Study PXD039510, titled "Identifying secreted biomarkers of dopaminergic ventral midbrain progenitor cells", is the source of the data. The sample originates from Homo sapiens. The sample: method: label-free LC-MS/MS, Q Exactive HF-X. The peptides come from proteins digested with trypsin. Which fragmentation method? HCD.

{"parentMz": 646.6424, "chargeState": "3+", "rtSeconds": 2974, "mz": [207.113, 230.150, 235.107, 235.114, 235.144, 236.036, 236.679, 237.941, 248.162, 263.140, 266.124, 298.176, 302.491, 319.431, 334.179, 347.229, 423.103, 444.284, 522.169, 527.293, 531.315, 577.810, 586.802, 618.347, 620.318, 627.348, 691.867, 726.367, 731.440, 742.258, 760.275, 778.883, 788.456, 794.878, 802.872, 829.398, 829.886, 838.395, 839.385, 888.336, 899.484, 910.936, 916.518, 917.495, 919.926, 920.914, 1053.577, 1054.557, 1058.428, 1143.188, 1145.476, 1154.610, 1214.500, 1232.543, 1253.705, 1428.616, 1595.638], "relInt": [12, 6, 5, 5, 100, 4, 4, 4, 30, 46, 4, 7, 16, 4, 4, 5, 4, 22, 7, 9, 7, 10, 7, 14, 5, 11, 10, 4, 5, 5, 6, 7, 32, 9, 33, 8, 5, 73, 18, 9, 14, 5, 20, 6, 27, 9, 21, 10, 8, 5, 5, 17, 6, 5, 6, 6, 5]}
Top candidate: VYAC(+119.00)EVTHQGLSSPVTK - 90%
Modified residues: cysteinylation on C4
Precursor error: +1.6 ppm
Bond coverage: 15 of 16
Measured neutral mass: 1936.905 Da
Ions assigned: {"207.113": "YA-CO internal", "230.150": "y2-H2O+", "235.107": "YA internal", "235.144": "a2+", "248.162": "y2+", "263.140": "b2+", "266.124": "HQ internal", "298.176": "PVT internal", "334.179": "b3+", "347.229": "y3+", "423.103": "AC(+119.00)E internal", "444.284": "y4+", "522.169": "AC(+119.00)EV internal", "527.293": "y10++", "531.315": "y5+", "577.810": "y11++", "618.347": "y6+", "627.348": "y12++", "691.867": "y13++", "731.440": "y7+", "788.456": "y8+", "802.872": "y14++", "829.398": "y15-H2O++", "829.886": "y15-NH3++", "838.395": "y15++", "899.484": "y9-NH3+", "910.936": "y16-H2O++", "916.518": "y9+", "919.926": "y16++", "1053.577": "y10+", "1154.610": "y11+", "1253.705": "y12+"}